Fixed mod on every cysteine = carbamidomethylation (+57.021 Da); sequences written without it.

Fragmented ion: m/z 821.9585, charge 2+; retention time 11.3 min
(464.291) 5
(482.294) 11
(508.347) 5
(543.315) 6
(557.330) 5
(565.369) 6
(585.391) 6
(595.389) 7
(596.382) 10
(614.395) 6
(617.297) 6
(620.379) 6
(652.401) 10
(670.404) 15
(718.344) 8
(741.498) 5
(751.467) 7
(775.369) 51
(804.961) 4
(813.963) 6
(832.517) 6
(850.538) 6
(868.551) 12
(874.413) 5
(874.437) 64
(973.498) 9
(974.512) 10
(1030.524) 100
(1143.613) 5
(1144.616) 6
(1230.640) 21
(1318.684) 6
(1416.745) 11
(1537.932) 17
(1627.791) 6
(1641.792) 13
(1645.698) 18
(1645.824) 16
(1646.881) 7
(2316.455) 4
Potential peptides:
1. LLVSSIGVVGTAEQNR, probability 99%
Modified residues: none; Elemental formula: C70H123N21O24; Calculated monoisotopic mass: 1641.9050 Da; Bond coverage: 9 of 15; Observed mass: 1641.902 Da; Stretches of unproven order: V3-S4, A12-R16
Matched peaks:
482.294  b5-18
595.389  b6-18
617.297  y5
652.401  b7-18
670.404  b7
718.344  y6
751.467  b8-18
775.369  y7
850.538  b9-18
868.551  b9
874.437  y8
973.498  y9
1030.524  y10
1143.613  y11
1144.616  y11 M+1
1230.640  y12
1416.745  y14

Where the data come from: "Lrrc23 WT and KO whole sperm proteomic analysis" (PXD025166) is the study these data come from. The sample analysed here came from Mus musculus. The sample: material: sperm; genotype: wild type; extract: urea lysate, trypsin digest. Proteolytic enzyme: trypsin. Instrument used: timsTOF Pro.